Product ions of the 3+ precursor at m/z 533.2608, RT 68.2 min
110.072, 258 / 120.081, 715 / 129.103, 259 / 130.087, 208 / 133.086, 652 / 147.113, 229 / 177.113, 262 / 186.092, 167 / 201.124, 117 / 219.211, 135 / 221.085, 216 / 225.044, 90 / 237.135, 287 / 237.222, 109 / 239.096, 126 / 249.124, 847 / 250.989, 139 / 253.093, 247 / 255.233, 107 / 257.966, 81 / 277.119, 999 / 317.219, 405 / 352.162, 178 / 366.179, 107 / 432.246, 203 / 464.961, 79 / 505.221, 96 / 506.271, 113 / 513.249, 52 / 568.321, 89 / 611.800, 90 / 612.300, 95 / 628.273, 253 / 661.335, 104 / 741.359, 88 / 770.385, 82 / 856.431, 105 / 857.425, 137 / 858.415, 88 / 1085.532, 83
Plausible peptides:
#1 FEVHDISSNHN[+0.9840]GLK, 90%
#2 FEVHDISSN[+0.9840]HNGLK, 5%
PTMs: deamidation on N11 | Chemical formula: C69H104N20O24 | Calculated mass: 1596.7532 Da | Bonds covered: 9 of 13 | Observed mass: 1596.761 Da
Assignments, taking the likeliest candidate: 147.11: y1, 317.22: y3, 432.25: y4, 770.39: y7, 857.43: y8, 1085.53: y10, 611.80: y11²⁺, 661.34: y12²⁺, 277.12: b2, 513.25: b4, 628.27: b5, 741.36: b6, 129.10: y1-H2O, 130.09: y1-NH3, 249.12: a2, 201.12: internal-IS, 237.14: internal-VH, 253.09: internal-HD, 352.16: internal-VHD, 366.18: internal-EVH, 110.07: imm. H, 120.08: imm. F, 612.30: y11²⁺ iso1

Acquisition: The sample under study is from Homo sapiens. Digested with trypsin. Note that fragmentation was by HCD.